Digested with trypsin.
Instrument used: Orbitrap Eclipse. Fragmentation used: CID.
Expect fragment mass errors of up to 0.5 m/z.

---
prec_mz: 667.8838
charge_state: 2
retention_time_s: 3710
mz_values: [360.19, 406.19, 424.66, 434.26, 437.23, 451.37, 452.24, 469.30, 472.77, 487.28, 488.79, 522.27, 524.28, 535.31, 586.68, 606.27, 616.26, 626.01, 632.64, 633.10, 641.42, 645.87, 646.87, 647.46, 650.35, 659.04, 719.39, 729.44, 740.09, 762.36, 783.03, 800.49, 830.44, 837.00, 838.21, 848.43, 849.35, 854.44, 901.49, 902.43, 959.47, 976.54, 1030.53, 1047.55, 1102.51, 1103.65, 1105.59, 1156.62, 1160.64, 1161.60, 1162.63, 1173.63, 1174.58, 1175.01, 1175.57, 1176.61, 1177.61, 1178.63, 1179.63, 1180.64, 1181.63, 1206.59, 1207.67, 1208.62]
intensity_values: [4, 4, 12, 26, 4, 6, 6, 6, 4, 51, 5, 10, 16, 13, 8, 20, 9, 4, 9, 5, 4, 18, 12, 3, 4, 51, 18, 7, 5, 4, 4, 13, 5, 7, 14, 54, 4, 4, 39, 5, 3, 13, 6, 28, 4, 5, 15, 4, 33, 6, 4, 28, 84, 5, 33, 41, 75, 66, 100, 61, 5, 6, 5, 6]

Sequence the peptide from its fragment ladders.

For the precursor at m/z 667.8838 in charge state 2+, the neutral mass is 1333.753 Da.

y series (read from the C-terminus; start 19.018, water plus a proton):
y(n) 487.28: +468.26 = an unread stretch
y(n) 616.26: +128.98 = E
y(n) 729.44: +113.18 = L/I
y(n) 800.49: +71.05 = A
y(n) 901.49: +101.00 = T
Step from the final y ion to the whole peptide (MH+): 433.27 = E with the terminal +304.21

b ions read from the N-terminal end; the starting point is a proton (1.007):
b1 434.26: +433.25 = E with the terminal +304.21
b2 535.31: +101.05 = T
b3 606.27: +70.96 = A
b4 719.39: +113.12 = L/I
b5 848.43: +129.04 = E
b6 976.54: +128.11 = Q
b7 1047.55: +71.01 = A
b8 1160.64: +113.09 = L/I
MH+ - H2O - last b ion: 156.11 = R

(tmtpro)-ETALEQAIR is the matched peptide, and its calculated mass is 1333.753 Da. These steps cannot tell L from I.

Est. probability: 0.99
Fragment annotation: a(1)+ (406.19), b(1)+ (434.26), y(8)++ (451.37), y(4)-H2O+ (469.30), y(4)+ (487.28), b(2)+ (535.31), b(3)+ (606.27), y(5)+ (616.26), prec-H2O++ (659.04), b(4)+ (719.39), y(6)+ (729.44), y(7)+ (800.49), b(5)-H2O+ (830.44), b(5)+ (848.43), b(5)+ iso1 (849.35), y(8)+ (901.49), y(8)+ iso1 (902.43), b(6)-NH3+ (959.47), b(6)+ (976.54), b(7)-NH3+ (1030.53), b(7)+ (1047.55), b(8)+ (1160.64), b(8)+ iso1 (1161.60)